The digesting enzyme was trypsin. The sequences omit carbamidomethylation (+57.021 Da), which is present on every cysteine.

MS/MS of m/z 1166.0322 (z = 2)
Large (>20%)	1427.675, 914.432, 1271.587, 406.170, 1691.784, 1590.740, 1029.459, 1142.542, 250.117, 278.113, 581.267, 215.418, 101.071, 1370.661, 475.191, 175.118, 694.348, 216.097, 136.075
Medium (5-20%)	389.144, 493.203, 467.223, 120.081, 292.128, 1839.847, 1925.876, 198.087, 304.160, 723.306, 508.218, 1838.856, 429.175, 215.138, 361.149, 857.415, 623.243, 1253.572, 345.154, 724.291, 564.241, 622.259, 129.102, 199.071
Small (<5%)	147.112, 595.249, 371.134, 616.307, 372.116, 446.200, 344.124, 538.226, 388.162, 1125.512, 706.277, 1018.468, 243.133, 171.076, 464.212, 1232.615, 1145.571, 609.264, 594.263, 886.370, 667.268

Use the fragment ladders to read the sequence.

Precursor m/z 1166.0322, charge 2+, neutral mass 2330.050 Da.

y ions, from the C-terminus, starting at water plus a proton (19.018):
y1 175.118: +156.100 = R
y2 304.160: +129.042 = E
y3 467.223: +163.063 = Y
y4 581.267: +114.044 = N
y5 694.348: +113.081 = L/I
y6 857.415: +163.067 = Y
y7 914.432: +57.017 = G
y8 1029.459: +115.027 = D
y9 1142.542: +113.083 = L/I
y10 1271.587: +129.045 = E
y11 1370.661: +99.074 = V
y12 1427.675: +57.014 = G
y13 1590.740: +163.065 = Y
y14 1691.784: +101.044 = T
y15 1838.856: +147.072 = F
y16 1925.876: +87.020 = S
Mass difference, last y ion to MH+: 405.18 = a gap of unknown composition

b ladder (N-terminus first), start = proton (1.007):
b2 278.113: +277.106 = perhaps N + Y (order unknown)
b3 406.170: +128.057 = Q
b4 493.203: +87.033 = S

Together the steps give <gap 277.106>QSFTYGVELDGYLNYER, with each open stretch written as its mass. I and L are not distinguished.

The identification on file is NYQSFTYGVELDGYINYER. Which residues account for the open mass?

- NY: calculated 277.106, observed 277.106
Total: 2330.049 Da calculated, 2330.050 Da from the precursor.

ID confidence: high
Marked peaks:
mz,ion
101.071,Imm-Q
120.081,Imm-F
136.075,Imm-Y
175.118,y1
198.087,internal-QS-18
215.138,internal-EL-28
216.097,internal-QS
243.133,internal-EL
250.117,a2
278.113,b2
292.128,internal-YQ
304.160,y2
388.162,b3-18
389.144,b3-17
406.170,b3
464.212,internal-QSFT
467.223,y3
475.191,b4-18
493.203,b4
564.241,y4-17
581.267,y4
622.259,b5-18
623.243,b5-17
694.348,y5
723.306,b6-18
724.291,b6-17
857.415,y6
886.370,b7-18
914.432,y7
1018.468,y17-18^2+
1029.459,y8
1125.512,y9-17
1142.542,y9
1253.572,y10-18
1271.587,y10
1370.661,y11
1427.675,y12
1590.740,y13
1691.784,y14
1838.856,y15
1839.847,y15 iso1
1925.876,y16